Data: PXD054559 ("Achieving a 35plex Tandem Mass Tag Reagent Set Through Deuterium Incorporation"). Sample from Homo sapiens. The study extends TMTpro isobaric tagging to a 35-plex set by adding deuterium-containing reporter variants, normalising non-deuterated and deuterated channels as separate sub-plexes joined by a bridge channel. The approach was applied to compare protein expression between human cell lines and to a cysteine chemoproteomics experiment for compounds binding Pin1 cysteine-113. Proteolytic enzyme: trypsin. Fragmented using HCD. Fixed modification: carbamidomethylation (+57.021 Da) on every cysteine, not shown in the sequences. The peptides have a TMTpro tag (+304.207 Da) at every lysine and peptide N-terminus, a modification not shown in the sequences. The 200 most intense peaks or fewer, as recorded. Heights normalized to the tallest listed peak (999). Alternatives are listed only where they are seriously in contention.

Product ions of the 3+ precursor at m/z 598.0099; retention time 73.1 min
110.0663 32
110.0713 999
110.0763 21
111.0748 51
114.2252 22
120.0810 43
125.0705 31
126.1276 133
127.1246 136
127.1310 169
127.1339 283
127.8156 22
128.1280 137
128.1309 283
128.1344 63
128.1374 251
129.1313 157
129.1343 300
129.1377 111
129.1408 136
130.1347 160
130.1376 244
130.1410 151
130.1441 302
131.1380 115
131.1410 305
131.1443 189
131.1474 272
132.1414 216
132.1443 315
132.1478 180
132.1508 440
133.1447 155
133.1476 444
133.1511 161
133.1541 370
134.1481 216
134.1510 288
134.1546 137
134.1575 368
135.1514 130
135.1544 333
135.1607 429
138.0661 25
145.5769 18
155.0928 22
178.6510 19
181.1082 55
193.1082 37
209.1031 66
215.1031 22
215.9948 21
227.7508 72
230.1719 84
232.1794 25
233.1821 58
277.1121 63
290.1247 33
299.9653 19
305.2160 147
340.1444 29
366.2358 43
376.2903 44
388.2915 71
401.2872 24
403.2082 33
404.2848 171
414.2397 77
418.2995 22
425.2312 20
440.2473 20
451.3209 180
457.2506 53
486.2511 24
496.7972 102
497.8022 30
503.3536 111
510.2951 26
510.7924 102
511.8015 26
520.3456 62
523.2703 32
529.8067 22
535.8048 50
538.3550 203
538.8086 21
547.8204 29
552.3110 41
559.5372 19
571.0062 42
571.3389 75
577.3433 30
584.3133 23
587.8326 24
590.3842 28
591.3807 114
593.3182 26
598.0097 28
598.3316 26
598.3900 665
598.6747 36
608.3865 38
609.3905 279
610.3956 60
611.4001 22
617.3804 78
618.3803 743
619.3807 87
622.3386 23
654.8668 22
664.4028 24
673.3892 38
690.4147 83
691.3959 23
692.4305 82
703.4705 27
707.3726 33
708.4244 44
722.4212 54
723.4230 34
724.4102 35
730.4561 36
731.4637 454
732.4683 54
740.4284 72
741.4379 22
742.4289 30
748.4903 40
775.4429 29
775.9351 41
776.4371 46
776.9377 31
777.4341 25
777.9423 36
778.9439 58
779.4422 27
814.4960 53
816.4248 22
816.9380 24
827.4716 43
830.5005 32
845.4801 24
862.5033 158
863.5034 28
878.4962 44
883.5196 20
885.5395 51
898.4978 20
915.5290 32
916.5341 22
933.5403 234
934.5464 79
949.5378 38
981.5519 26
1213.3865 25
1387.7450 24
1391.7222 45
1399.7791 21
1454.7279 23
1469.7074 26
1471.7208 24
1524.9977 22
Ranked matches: none found
Neutral mass: 1791.008 Da